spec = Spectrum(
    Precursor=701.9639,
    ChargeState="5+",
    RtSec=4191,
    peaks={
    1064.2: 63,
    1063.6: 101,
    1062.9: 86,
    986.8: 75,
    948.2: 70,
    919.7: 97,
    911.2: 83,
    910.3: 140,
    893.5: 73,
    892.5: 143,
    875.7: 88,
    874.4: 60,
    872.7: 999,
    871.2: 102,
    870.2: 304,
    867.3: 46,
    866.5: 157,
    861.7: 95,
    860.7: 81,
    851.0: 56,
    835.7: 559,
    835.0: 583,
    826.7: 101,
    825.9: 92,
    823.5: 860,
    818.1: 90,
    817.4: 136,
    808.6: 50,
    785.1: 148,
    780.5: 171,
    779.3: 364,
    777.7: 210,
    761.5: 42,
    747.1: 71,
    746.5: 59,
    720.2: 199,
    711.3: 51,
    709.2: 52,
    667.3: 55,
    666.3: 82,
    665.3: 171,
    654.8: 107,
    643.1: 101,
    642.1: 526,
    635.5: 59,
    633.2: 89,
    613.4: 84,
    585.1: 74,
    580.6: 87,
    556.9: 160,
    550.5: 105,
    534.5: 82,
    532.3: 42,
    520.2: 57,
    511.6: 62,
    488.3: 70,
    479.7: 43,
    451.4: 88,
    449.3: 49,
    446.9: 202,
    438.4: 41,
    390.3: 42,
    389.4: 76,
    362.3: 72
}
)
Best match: [+304.2054]-GSTDNLM[+15.9949]DDIERAVDDGVNTFK[+304.2054]VLTR
Probability: 0.99
Runners-up: none close
Modifications: an iTRAQ 8-plex tag on the N-terminus, oxidation on M7 and an iTRAQ 8-plex tag on K22 | Formula: C134[13C]14H245N41[15N]2O52S | Calculated monoisotopic mass: 3504.7980 Da | Error: -4.2 ppm | Matched intensity: 39% | Backbone bonds with an ion: 15 of 25 | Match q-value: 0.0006 | Neutral mass: 3504.783 Da
Fragment matches: y3 at 389.4, y4 at 488.3, y6 2+ at 534.5, y7 2+ at 585.1, y8 2+ at 642.1, y10 2+ at 720.2, y11 2+ at 777.7, y19 3+ at 823.5, b1 at 362.3, b2 at 449.3, b4 at 665.3, b5 at 779.3, b6 at 892.5, b13 2+ at 870.2, b14 2+ at 919.7, b3-H2O at 532.3, b5-H2O at 761.5, b6-H2O at 874.4, y16 2+ or b17 2+ at 1062.9, b4 13C at 666.3, b6 13C at 893.5

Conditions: The analysed material came from Rattus rattus. Conditions of this sample: material: INS-1E insulinoma cells; strain: INS-1E. Protease used: trypsin. Run on LTQ Orbitrap Velos, fragmented with CID. The fragment scans are low resolution (about ±0.5 m/z).